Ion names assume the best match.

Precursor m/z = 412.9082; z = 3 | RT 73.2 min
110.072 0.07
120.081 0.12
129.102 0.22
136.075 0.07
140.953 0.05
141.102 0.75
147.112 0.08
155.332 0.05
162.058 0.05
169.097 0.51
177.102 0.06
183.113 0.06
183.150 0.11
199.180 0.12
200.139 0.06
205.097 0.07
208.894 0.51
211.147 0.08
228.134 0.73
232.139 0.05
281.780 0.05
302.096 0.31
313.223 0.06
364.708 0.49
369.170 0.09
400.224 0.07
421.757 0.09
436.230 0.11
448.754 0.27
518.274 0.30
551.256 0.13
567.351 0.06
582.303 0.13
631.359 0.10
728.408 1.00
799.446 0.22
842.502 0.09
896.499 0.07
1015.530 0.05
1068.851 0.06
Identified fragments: 147.112 [y1], 518.274 [y4], 631.359 [y5], 728.408 [y6], 364.708 [y6++], 799.446 [y7], 400.224 [y7++], 896.499 [y8], 448.754 [y8++], 228.134 [b3], 129.102 [y1-H2O], 200.139 [a3], 141.102 [internal-PA-CO], 169.097 [internal-PA], 582.303 [internal-PIHSF], 110.072 [immonium H], 120.081 [immonium F]
Peptide call: GGLIPAPIHSFK (confidence 99%)
Modifications: none; Formula: C59H93N15O14; Precursor error: +0.1 ppm; Share of listed intensity explained: 69%; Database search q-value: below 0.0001; Source protein: UPF0210 protein BSQ49_00315 (BSQ49_00315, A0A3Q8CKZ9)

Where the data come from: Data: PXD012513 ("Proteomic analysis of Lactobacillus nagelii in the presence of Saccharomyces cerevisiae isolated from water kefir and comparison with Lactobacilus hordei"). Conditions of this sample: organism: Liquorilactobacillus hordei; strain: TMW 1.1822; material: whole culture cells; treatment: none (single culture); time: 10 hour; medium: water kefir medium. The enzyme used for digestion was trypsin. Fragmentation: HCD; instrument: Q Exactive HF.